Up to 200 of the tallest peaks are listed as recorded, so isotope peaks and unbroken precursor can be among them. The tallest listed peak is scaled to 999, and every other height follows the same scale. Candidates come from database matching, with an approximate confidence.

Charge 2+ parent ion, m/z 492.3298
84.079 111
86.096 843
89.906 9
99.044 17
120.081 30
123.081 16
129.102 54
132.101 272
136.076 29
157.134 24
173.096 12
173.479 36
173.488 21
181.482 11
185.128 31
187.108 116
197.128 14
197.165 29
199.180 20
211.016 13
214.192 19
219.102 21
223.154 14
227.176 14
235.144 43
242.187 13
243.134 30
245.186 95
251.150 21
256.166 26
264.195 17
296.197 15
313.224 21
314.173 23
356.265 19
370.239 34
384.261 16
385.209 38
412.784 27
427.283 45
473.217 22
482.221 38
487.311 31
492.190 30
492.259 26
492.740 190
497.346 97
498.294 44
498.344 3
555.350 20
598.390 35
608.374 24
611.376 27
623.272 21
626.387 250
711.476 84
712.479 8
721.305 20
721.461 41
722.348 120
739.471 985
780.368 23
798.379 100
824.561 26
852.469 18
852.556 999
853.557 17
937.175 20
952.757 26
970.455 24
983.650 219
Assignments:
y1 132.101
y2 245.186
y4 487.311
b2 242.187
b3 313.224
b4 384.261
b5 497.346
b6 626.387
b7 739.471
b7++ 370.239
b8 852.556
y2-H2O 227.176
b3-NH3 296.197
b6-H2O 608.374
b7-H2O 721.461
a2 214.192
a4 356.265
a6 598.390
a7 711.476
a8 824.561
precursor 983.650
int. LA-CO 157.134
int. LA 185.128
int. LE 243.134
int. LAA 256.166
int. ALE 314.173
int. AALE 385.209
L/I immonium 86.096
a7 isotope 712.479
b8 isotope 853.557
First choice: KLAALELIL
Conf.: near certain
Molecular formula: C47H86N10O12
Calculated mass: 982.6427 Da
Precursor mass error: +2.4 ppm
Share of listed intensity explained: 74%
Protein match: Phosphoinositide 3-kinase regulatory subunit 4 (PIK3R4, Q99570)
Location: 395-403

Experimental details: The sample was prepared from Homo sapiens. Sample details: run type: fraction series; strain: SK-N-MC expressing HLA-A*02:01; material: cells; health: Ewing sarcoma; treatment: untreated; extract: HLA class I peptides (bb7.2 immunoprecipitation); fraction: 6. Data were acquired on peptides that had not been treated with a protease. The mass spectrometer was Orbitrap Fusion.